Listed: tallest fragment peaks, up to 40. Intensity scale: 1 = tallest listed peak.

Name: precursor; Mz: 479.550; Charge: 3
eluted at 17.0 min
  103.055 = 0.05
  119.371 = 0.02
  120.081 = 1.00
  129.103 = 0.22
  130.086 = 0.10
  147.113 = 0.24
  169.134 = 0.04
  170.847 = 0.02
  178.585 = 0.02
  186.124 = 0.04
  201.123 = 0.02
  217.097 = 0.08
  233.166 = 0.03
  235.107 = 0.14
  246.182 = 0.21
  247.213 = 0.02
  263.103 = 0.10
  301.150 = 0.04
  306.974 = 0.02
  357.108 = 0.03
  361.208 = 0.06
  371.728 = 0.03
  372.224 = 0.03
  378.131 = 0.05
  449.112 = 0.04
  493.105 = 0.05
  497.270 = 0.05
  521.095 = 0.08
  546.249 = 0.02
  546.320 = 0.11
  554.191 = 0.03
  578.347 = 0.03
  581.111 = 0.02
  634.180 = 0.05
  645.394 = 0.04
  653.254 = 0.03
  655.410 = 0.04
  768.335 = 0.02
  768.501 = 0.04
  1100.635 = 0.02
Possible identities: {"DFDDDSPVGKDVK": "90%"}
Modified residues: none
Theoretical neutral mass: 1435.6467 Da
Bond coverage: 8 of 12
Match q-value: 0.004
Cleavage: one end was not made by the enzyme
Stretches of unproven order: D1-F2, D4-S6, G9-K10
Identified fragments: 120.081 F immonium, 147.113 y1, 129.103 y1-H2O, 246.182 y2, 235.107 a2, 546.320 y5, 130.086 y1-NH3, 263.103 b2, 361.208 y3, 497.270 int PVGKD, 378.131 b3, 301.150 int GKD, 186.124 int GK, 645.394 y6, 371.728 y7²⁺

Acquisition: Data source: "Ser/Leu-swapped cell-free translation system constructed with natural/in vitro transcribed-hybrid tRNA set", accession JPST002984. Conditions of this sample: organism: none (cell-free translation system, Escherichia coli components); material: cell-free translation products (peptides). enzyme=trypsin. Tandem mass spectra were obtained on Q Exactive by means of HCD fragmentation.